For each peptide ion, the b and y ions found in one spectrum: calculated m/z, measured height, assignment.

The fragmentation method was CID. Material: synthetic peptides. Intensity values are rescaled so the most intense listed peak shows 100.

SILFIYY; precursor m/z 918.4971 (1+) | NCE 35
314.207: 11.0 b3
345.145: 7.0 y2
458.229: 5.0 y3
461.276: 32.0 b4
574.360: 46.0 b5
605.297: 12.0 y4
718.381: 12.0 y5
737.423: 100.0 b6

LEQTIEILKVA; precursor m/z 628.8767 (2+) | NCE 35
189.123: 6.0 y2
243.134: 5.0 b2
317.218: 16.0 y3
371.193: 5.0 b3
430.302: 9.0 y4
443.784: 2.0 y8^2
472.240: 6.0 b4
507.813: 6.0 y9^2
534.819: 43.0 b9^2
543.386: 10.0 y5
572.335: 7.0 y10^2
584.353: 100.0 b10^2
585.324: 32.0 b5
672.429: 27.0 y6
714.367: 13.0 b6
785.513: 4.0 y7
827.451: 20.0 b7
886.561: 7.0 y8
940.535: 52.0 b8
1014.619: 7.0 y9
1068.630: 45.0 b9

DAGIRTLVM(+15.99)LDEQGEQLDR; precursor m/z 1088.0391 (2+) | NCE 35
531.289: 7.1 y4
845.411: 7.1 y7
974.454: 50.0 y8
1030.526: 100.0 y18^2
1201.625: 25.0 b11
1202.565: 21.4 y10
1330.667: 3.6 b12

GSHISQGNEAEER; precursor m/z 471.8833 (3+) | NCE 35
175.119: 5.0 y1
217.106: 2.0 y3^2
252.624: 6.0 y4^2
282.120: 3.0 b3
304.162: 24.0 y2
305.651: 6.0 b6^2
317.146: 3.0 y5^2
334.162: 2.0 b7^2
374.167: 31.0 y6^2
391.183: 15.0 b8^2
395.204: 9.0 b4
402.678: 8.0 y7^2
433.204: 91.0 y3
455.704: 60.0 b9^2
482.236: 35.0 b5
491.223: 30.0 b10^2
504.241: 100.0 y4
510.223: 7.0 y9^2
555.744: 10.0 b11^2
566.765: 2.0 y10^2
610.294: 12.0 b6
620.265: 4.0 b12^2
633.284: 36.0 y5
635.295: 2.0 y11^2
667.316: 12.0 b7
747.327: 6.0 y6
781.359: 7.0 b8
804.348: 5.0 y7
910.401: 3.0 b9

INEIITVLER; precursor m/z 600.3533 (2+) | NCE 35
175.119: 1.0 y1
228.134: 16.0 b2
304.162: 12.0 y2
357.177: 35.0 b3
417.246: 30.0 y3
470.261: 39.0 b4
486.790: 1.0 y8^2
516.314: 17.0 y4
543.811: 3.0 y9^2
583.345: 26.0 b5
617.362: 71.0 y5
684.393: 5.0 b6
730.446: 100.0 y6
783.461: 9.0 b7
843.530: 36.0 y7
896.545: 5.0 b8
972.572: 37.0 y8
1025.588: 3.0 b9
1086.615: 4.0 y9

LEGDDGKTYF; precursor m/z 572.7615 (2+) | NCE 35
166.086: 7.0 y1
243.134: 27.0 b2
300.155: 2.0 b3
329.150: 9.0 y2
408.690: 8.0 b8^2
415.182: 9.0 b4
423.187: 1.0 y7^2
430.197: 2.0 y3
451.698: 2.0 y8^2
490.222: 74.0 b9^2
516.219: 100.0 y9^2
530.209: 11.0 b5
558.292: 4.0 y4
587.231: 1.0 b6
615.314: 11.0 y5
715.326: 6.0 b7
730.341: 13.0 y6
816.373: 11.0 b8
845.368: 4.0 y7
902.389: 83.0 y8
979.437: 37.0 b9
1031.432: 6.0 y9

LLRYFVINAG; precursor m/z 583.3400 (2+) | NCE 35
227.175: 2.0 b2
261.119: 11.0 y3
374.203: 11.0 y4
383.277: 4.0 b3
396.742: 2.0 b6^2
453.284: 8.0 b7^2
470.256: 2.0 y8^2
473.272: 5.0 y5
510.305: 19.0 b8^2
526.798: 2.0 y9^2
546.340: 100.0 b4
620.340: 1.0 y6
693.408: 11.0 b5
783.404: 2.0 y7
792.477: 39.0 b6
905.561: 43.0 b7
939.505: 3.0 y8
1019.604: 10.0 b8

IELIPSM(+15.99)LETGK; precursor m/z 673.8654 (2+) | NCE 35
243.134: 12.0 b2
356.218: 29.0 b3
439.718: 3.0 y8^2
469.302: 25.0 b4
552.802: 3.0 y10^2
781.376: 1.0 y7
878.429: 100.0 y8
991.513: 10.0 y9
1042.549: 2.0 b9
1104.597: 9.0 y10

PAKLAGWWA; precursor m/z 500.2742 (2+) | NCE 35
169.097: 4.0 b2
269.671: 2.0 b6^2
276.134: 23.0 y2
297.192: 6.0 b3
362.711: 3.0 b7^2
410.276: 7.0 b4
416.229: 2.0 y7^2
451.748: 6.0 y8^2
455.750: 100.0 b8^2
462.214: 10.0 y3
481.313: 26.0 b5
519.235: 4.0 y4
538.335: 5.0 b6
590.272: 5.0 y5
703.356: 4.0 y6
724.414: 52.0 b7
831.451: 16.0 y7
902.488: 7.0 y8
910.493: 3.0 b8